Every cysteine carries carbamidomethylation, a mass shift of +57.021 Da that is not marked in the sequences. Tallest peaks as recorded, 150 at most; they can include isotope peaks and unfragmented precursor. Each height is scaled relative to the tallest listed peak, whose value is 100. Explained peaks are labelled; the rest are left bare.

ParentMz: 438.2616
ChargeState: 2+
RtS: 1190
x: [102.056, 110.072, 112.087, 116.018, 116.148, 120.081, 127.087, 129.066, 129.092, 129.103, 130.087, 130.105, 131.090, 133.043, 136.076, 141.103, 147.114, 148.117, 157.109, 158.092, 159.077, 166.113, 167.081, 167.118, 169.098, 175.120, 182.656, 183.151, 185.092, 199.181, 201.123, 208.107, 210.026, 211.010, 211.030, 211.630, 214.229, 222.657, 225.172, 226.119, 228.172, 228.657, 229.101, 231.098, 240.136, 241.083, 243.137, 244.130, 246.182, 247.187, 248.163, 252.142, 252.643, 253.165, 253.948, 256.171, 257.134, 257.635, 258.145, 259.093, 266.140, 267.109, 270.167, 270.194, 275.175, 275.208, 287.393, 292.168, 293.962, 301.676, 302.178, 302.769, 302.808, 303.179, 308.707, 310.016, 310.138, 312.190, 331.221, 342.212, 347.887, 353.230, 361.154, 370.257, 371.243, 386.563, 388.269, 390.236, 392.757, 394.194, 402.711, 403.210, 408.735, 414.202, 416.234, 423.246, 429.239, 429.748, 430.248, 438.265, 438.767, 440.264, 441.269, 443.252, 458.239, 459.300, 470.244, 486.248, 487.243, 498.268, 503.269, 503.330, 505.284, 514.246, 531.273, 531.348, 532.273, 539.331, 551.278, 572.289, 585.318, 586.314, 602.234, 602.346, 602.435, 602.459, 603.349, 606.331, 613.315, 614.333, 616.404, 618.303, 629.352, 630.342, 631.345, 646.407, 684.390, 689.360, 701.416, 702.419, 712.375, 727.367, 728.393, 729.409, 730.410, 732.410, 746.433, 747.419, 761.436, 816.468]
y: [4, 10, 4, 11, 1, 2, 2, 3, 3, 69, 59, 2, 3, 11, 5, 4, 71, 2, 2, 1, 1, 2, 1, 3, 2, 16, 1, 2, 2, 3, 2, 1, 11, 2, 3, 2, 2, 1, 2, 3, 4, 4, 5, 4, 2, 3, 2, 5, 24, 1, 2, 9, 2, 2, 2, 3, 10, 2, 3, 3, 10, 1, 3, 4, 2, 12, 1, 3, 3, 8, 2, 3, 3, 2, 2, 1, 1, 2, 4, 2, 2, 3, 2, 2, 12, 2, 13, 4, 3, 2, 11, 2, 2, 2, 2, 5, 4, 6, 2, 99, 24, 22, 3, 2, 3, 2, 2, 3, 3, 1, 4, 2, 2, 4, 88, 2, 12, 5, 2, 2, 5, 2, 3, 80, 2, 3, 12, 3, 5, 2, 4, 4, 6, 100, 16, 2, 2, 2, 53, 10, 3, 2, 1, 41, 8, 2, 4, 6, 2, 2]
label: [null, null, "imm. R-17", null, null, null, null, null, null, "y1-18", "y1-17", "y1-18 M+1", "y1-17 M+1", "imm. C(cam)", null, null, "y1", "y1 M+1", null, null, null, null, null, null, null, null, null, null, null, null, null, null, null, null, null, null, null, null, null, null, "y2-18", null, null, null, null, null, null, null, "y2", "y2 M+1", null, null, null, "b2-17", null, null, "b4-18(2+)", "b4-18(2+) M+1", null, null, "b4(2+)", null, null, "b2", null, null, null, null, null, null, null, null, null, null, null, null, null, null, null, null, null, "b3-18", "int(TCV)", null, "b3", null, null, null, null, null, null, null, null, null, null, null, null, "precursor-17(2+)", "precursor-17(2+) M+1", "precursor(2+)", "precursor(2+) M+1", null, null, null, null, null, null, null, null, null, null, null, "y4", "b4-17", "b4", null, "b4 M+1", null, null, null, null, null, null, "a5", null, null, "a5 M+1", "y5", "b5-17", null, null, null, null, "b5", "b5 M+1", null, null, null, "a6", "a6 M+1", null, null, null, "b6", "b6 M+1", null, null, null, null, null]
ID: RITCVVK (0.99)
Chemical formula: C37H70N12O10S | Precursor error: +3.2 ppm | Matched intensity: 69% | Neutral mass: 874.509 Da | Residues the ladder does not order: R1-I2

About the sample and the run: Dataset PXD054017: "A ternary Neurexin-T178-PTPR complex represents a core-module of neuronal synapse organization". The study covers Mus musculus and Rattus norvegicus. Enzyme: trypsin. The experiment used HCD for fragmentation.